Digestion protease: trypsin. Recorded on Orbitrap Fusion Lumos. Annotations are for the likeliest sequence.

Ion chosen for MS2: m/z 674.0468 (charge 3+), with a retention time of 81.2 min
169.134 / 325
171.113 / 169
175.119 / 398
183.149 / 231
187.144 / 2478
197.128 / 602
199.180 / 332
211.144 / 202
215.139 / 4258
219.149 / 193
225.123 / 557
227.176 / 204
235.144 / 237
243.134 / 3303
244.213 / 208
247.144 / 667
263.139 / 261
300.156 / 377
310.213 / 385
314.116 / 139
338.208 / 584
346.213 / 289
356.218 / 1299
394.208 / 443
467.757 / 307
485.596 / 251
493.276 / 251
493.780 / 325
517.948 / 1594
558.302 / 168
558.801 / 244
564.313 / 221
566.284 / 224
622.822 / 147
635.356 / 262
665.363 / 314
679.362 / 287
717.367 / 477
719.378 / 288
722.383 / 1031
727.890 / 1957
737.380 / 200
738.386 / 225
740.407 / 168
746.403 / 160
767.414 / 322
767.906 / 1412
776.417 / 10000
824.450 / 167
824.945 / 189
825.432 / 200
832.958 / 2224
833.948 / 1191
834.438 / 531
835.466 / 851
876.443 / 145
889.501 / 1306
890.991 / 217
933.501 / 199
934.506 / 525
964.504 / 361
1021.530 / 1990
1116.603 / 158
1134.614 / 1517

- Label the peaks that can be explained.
  y1 +R	175.12
y6	717.37
y8^2 +LR	493.78
y9^2 +E	558.30
y10^2 +E	622.82
y11^2 +L	679.36
y12^2 +P	727.89
y13^2 +P	776.42
y14^2 +L	832.96
y15^2 +I	889.50
b2 +EL	243.13
b3 +I	356.22
y12-17^2	719.38
y13-18^2	767.41
y13-17^2	767.91
y14-17^2	824.45
b2-18	225.12
b3-18	338.21
a2	215.14
internal LP-28	183.15
internal LI-28	199.18
internal LP	211.14
internal LI	227.18
internal PPLEE	566.28
y14-17^2 13C	824.95

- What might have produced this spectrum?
  ELILPPLEELRPFPSNR
Est. probability: 99%

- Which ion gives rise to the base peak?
  For m/z 776.417, the assignment is y13^2: the last 13 residues (PPLEELRPFPSNR), charge 2+.

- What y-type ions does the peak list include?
  y1, y6, y8, y9, y10, y11, y12, y13, y14 and y15.